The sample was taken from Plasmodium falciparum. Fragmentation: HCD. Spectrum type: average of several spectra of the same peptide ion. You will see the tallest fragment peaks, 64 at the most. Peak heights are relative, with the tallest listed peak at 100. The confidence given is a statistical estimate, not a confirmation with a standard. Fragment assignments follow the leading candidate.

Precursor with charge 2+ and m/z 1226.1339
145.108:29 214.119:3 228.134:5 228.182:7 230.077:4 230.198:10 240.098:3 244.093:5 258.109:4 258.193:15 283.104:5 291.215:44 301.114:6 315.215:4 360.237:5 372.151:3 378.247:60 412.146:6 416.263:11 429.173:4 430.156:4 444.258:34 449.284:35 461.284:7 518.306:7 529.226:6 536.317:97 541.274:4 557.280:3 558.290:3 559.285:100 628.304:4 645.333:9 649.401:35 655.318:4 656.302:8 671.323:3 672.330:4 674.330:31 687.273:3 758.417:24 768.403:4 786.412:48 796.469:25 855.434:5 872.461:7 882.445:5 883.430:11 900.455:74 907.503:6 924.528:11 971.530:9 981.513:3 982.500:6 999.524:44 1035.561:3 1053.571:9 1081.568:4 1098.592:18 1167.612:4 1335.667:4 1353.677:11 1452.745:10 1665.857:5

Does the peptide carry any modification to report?
The answer is yes: an iTRAQ 4-plex tag on the N-terminus and an iTRAQ 4-plex tag on K20.

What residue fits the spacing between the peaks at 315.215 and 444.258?
The spacing comes out at 129.043. That corresponds to glutamate (E), residue mass 129.043.

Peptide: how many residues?
20 residues.

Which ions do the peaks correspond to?
| m/z | ion |
|---|---|
| 291.215 | y1 +K[+144.1021] |
| 378.247 | y2 +S |
| 449.284 | y3 +A |
| 536.317 | y4 +S |
| 649.401 | y5 +I |
| 796.469 | y6 +F |
| 924.528 | y7 +Q |
| 1053.571 | y8 +E |
| 1167.612 | y9 +N |
| 1353.677 | y11 +EG |
| 1452.745 | y12 +V |
| 1665.857 | y14 +NV |
| 258.193 | b1 +[+144.1021]-L |
| 315.215 | b2 +G |
| 444.258 | b3 +E |
| 559.285 | b4 +D |
| 786.412 | b6 +NI |
| 900.455 | b7 +N |
| 999.524 | b8 +V |
| 1098.592 | b9 +V |
| 360.237 | y2-H2O |
| 518.306 | y4-H2O |
| 907.503 | y7-NH3 |
| 1035.561 | y8-H2O |
| 1335.667 | y11-H2O |
| 541.274 | b4-H2O |
| 655.318 | b5-H2O |
| 656.302 | b5-NH3 |
| 768.403 | b6-H2O |
| 882.445 | b7-H2O |
| 883.430 | b7-NH3 |
| 981.513 | b8-H2O |
| 982.500 | b8-NH3 |
| 1081.568 | b9-NH3 |
| 230.198 | a1 |
| 416.263 | a3 |
| 758.417 | a6 |
| 872.461 | a7 |
| 971.530 | a8 |
| 214.119 | NV internal |
| 228.134 | NI internal |
| 230.077 | DN internal |
| 240.098 | EQ-H2O internal |
| 244.093 | NE internal |
| 258.109 | EQ internal |
| 283.104 | EGN-H2O internal |
| 301.114 | EGN internal |
| 372.151 | NEQ internal |
| 429.173 | GNEQ internal |
| 430.156 | EGNE internal |
| 145.108 | cleaved tag |

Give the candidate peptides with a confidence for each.
* [+144.1021]-LGEDNINVVEGNEQFISASK[+144.1021], probability 99%

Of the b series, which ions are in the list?
b1, b2, b3, b4, b6, b7, b8 and b9.

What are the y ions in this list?
y1, y2, y3, y4, y5, y6, y7, y8, y9, y11, y12 and y14.

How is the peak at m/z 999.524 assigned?
Ion b8 is the peak at m/z 999.524: the first 8 residues (LGEDNINV), charge 1+.